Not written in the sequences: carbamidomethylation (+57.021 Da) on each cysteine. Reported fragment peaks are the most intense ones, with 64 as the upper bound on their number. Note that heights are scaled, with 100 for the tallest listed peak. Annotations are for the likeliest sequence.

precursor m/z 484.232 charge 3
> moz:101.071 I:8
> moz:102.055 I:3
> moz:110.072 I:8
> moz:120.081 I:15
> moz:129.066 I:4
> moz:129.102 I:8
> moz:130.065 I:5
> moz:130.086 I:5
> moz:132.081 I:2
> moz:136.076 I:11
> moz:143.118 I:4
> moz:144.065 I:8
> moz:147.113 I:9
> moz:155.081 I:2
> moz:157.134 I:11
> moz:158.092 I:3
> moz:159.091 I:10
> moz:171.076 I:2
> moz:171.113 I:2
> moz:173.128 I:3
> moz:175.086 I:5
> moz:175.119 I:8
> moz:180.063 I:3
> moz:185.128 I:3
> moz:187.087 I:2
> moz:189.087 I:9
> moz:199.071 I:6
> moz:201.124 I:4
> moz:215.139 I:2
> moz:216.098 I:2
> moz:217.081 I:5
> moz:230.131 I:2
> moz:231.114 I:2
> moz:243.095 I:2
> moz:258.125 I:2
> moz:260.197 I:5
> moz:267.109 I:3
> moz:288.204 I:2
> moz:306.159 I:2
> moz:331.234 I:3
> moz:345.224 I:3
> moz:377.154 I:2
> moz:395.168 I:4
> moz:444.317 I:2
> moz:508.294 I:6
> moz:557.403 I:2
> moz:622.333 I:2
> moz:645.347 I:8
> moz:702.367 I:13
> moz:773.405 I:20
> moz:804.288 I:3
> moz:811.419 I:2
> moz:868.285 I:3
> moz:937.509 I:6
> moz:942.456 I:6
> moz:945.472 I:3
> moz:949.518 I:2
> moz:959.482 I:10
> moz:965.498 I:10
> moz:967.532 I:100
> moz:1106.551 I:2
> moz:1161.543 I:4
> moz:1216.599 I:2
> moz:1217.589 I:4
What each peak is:
175.119  y1 +R
288.204  y2 +I
345.224  y3 +G
645.347  y5 +HY
702.367  y6 +G
773.405  y7 +A
959.482  y8 +W
1106.551  y9 +F
217.081  b2 +DT
158.092  y1-NH3
942.456  y8-NH3
1217.589  y10-NH3
199.071  b2-H2O
189.087  a2
101.071  imm. Q
110.072  imm. H
120.081  imm. F
136.076  imm. Y
159.091  imm. W
Putative IDs:
1) DTQFWAGHYGIR, high, 99%
Modified residues: none
Calculated monoisotopic mass: 1449.6789 Da
Bond coverage: 9 of 11
Residues whose order the peaks leave open: D1-T2, H8-Y9

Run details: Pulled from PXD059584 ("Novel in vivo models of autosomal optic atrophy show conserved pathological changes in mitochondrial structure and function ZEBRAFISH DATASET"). The sample is from Danio rerio. Recorded for this sample: material: larval heads. For digestion, trypsin was used. MS used: Q Exactive. Fragment m/z values are singly charged equivalents where a charge could be assigned, and as recorded otherwise.